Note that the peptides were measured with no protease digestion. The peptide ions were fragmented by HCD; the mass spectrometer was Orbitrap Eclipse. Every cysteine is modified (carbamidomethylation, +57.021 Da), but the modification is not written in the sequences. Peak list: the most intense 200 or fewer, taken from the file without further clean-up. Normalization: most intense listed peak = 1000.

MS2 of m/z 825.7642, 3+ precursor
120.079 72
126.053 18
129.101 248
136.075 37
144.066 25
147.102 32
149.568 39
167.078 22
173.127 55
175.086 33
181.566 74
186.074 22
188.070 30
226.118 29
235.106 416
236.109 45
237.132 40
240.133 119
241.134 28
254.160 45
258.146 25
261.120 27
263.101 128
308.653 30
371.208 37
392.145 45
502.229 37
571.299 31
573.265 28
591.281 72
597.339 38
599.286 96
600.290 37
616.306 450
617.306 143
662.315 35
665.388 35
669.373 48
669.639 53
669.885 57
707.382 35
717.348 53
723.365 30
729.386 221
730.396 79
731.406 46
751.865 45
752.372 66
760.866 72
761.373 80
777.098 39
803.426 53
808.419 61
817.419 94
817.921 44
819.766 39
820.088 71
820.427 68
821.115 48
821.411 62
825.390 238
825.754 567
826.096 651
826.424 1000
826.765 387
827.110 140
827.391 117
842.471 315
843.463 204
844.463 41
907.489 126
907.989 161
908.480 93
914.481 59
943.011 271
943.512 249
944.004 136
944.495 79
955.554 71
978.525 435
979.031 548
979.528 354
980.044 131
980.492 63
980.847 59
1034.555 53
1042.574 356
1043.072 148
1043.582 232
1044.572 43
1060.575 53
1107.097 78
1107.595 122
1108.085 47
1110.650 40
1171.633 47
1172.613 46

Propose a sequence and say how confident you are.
{"DFEKAAGARGLSTESILIPRQSE": "very strong, 99%"}

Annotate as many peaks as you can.
ion	m/z
imm F	120.079
a2+	235.106
a2+ 13C	236.109
internal EK-H2O	240.133
internal EK-H2O 13C	241.134
internal PR	254.160
internal EK	258.146
b2+	263.101
y5++	308.653
b3+	392.145
b4-H2O+	502.229
b5-H2O+	573.265
b5+	591.281
y5-NH3+	599.286
y5-NH3+ 13C	600.290
y5+	616.306
y5+ 13C	617.306
b6+	662.315
b14++	717.348
y6+	729.386
b15-H2O++	751.865
b15-H2O++ 13C	752.372
b15++	760.866
b15++ 13C	761.373
b16-H2O++	808.419
b16++	817.419
b16++ 13C	817.921
precursor-H2O+++	819.766
precursor-NH3+++	820.088
precursor-NH3+++ 13C	820.427
y7+	842.471
y15++	843.463
y17++	907.489
y17++ 13C	907.989
y18++	943.011
y18++ 13C	943.512
y8+	955.554
y19++	978.525
y19++ 13C	979.031
y19++ 13C2	979.528
y9+	1042.574
y9+ 13C	1043.582
y21++	1107.097
y21++ 13C	1107.595
y10+	1171.633